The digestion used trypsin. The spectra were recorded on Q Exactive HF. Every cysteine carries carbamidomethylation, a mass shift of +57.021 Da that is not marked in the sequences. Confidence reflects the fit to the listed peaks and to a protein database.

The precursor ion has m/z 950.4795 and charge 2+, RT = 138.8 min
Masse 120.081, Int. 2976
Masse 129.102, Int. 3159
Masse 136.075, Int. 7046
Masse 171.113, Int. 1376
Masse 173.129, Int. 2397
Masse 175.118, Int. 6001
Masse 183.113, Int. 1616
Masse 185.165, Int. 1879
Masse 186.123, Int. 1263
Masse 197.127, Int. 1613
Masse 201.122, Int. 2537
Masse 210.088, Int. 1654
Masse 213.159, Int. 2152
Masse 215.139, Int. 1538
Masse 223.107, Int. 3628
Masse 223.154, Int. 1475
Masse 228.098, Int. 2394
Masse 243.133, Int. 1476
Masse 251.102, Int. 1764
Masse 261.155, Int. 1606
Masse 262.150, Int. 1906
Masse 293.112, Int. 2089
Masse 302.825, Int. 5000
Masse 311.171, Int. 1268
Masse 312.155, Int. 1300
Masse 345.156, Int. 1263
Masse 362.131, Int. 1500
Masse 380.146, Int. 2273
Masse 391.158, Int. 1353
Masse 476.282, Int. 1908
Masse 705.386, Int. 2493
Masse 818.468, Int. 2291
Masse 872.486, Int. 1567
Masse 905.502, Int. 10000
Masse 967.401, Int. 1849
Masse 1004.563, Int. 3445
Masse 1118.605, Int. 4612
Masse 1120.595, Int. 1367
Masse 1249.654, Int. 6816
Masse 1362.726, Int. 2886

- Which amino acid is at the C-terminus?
  Arginine (R)

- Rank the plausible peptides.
  - GTSYEIMNVSLTQTLSR: 99%

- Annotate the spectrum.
  175.118 -> y1 | 262.150 -> y2 | 476.282 -> y4 | 705.386 -> y6 | 818.468 -> y7 | 905.502 -> y8 | 1004.563 -> y9 | 1118.605 -> y10 | 1249.654 -> y11 | 1362.726 -> y12 | 228.098 -> b3-18 | 391.158 -> b4-18 | 173.129 -> int SL-28 | 183.113 -> int SL-18 | 197.127 -> int LT-18 | 201.122 -> int SL | 215.139 -> int LT | 223.107 -> int SY-28 | 243.133 -> int EI | 251.102 -> int SY | 293.112 -> int YE | 345.156 -> int MNV | 362.131 -> int SYE-18 | 380.146 -> int SYE | 136.075 -> imm. Y